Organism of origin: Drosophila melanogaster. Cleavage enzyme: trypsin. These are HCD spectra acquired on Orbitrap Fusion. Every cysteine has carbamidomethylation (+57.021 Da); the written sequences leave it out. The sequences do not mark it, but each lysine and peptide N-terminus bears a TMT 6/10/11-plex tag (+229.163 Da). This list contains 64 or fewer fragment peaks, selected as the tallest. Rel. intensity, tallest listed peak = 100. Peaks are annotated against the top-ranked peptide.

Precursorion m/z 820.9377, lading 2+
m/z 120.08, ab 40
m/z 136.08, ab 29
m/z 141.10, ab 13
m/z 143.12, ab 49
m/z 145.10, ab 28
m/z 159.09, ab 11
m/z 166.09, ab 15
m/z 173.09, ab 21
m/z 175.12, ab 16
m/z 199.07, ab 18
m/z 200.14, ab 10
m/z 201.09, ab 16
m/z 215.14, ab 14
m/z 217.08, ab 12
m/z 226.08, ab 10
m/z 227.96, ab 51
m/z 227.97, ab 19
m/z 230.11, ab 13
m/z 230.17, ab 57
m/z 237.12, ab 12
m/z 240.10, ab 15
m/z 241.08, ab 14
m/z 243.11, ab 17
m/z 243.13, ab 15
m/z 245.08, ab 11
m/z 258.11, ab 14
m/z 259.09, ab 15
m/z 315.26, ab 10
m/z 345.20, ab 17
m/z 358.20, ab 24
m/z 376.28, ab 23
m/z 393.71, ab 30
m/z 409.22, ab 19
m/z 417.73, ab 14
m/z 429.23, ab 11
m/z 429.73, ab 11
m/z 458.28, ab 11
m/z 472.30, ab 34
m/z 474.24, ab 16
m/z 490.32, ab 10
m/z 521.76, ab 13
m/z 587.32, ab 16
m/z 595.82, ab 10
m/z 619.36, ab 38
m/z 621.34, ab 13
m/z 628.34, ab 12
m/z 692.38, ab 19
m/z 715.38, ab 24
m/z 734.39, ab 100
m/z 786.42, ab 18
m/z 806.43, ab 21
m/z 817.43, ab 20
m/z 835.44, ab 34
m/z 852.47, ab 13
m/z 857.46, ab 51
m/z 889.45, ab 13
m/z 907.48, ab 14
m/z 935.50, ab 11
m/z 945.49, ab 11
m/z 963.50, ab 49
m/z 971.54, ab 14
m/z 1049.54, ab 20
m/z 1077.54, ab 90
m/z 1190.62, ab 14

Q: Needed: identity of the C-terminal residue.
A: F, that is, phenylalanine.

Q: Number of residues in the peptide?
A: 12 residues in total.

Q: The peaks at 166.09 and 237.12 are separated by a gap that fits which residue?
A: A gap of 71.03 fits alanine (A), residue mass 71.04.

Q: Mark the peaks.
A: 734.39 b4, 1077.54 b7, 230.17 cleaved tag, 963.50 b6, 120.08 imm F, 619.36 b3, 472.30 b2, 835.44 b5, 817.43 b5-H2O, 1049.54 a7, 166.09 y1, 1190.62 b8, 237.12 y2, 935.50 a6, 945.49 b6-H2O, 315.26 a1

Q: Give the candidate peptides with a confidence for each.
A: LEFDTQNLITAF - very strong

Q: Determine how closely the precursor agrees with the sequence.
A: That is an error of -3.2 ppm, since the calculated m/z is 820.9403.

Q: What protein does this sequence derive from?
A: Nuclear pore membrane glycoprotein 210 (Gp210, A1Z6H7), residues 675 to 686.

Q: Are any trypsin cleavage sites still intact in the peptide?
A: It has none.